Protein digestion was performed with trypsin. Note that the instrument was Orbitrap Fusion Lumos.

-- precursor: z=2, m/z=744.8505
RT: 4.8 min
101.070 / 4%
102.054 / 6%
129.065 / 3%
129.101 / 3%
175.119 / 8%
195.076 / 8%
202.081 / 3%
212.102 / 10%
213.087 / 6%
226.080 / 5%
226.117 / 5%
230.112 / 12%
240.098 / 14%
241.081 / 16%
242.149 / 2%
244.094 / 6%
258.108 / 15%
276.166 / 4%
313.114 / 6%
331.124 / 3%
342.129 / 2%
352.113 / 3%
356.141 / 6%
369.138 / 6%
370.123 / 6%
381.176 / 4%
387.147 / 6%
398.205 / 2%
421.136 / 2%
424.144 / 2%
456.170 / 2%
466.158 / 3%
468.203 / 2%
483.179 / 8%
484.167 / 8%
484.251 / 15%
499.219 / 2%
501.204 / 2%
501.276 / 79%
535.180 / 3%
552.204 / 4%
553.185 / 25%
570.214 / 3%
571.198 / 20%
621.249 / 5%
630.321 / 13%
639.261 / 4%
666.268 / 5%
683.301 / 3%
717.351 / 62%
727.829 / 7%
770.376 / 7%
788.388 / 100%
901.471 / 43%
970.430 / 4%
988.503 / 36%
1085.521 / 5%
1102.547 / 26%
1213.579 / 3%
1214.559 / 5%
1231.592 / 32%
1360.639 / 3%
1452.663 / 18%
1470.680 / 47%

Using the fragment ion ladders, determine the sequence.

Precursor at m/z 744.8505 and 2+, hence neutral mass 1487.686 Da.

From the C-terminus, the y series, with water plus one proton (19.018) as its origin:
y1 175.119: +156.101 = R
y2 276.166: +101.047 = T
y4 501.276: +225.110 = possibly P + Q
y5 630.321: +129.045 = E
y6 717.351: +87.030 = S
y7 788.388: +71.037 = A
y8 901.471: +113.083 = L/I
y9 988.503: +87.032 = S
y10 1102.547: +114.044 = N
y11 1231.592: +129.045 = E
y12 1360.639: +129.047 = E
Last y ion to whole peptide (MH+): 128.05 = Q

b fragments, read from the N-terminus, starting with one proton (1.007):
b2 258.108: +257.101 = possibly A + W, or C(+57.02) + P, or E + Q
b3 387.147: +129.039 = E

From these steps alone: QEENSLASE(225.110 Da)TR. L = Leu or Ile.

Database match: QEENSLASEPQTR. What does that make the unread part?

PQ weighs 225.111, for the gap of 225.110.
Its calculated mass is 1487.685 Da, and the precursor gives 1487.686.

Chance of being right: 0.99
Peaks accounted for:
mz,ion
175.119,y1 +R
276.166,y2 +T
501.276,y4 +PQ
630.321,y5 +E
717.351,y6 +S
788.388,y7 +A
901.471,y8 +L
988.503,y9 +S
1102.547,y10 +N
1231.592,y11 +E
1360.639,y12 +E
258.108,b2 +QE
387.147,b3 +E
484.251,y4-NH3
770.376,y7-H2O
1085.521,y10-NH3
1213.579,y11-H2O
1214.559,y11-NH3
240.098,b2-H2O
241.081,b2-NH3
369.138,b3-H2O
370.123,b3-NH3
483.179,b4-H2O
484.167,b4-NH3
570.214,b5-H2O
571.198,b5-NH3
683.301,b6-H2O
101.070,a1
230.112,a2
202.081,internal NS
226.080,internal EN-H2O
226.117,internal PQ
244.094,internal EN
313.114,internal ENS-H2O
331.124,internal ENS
102.054,imm(E)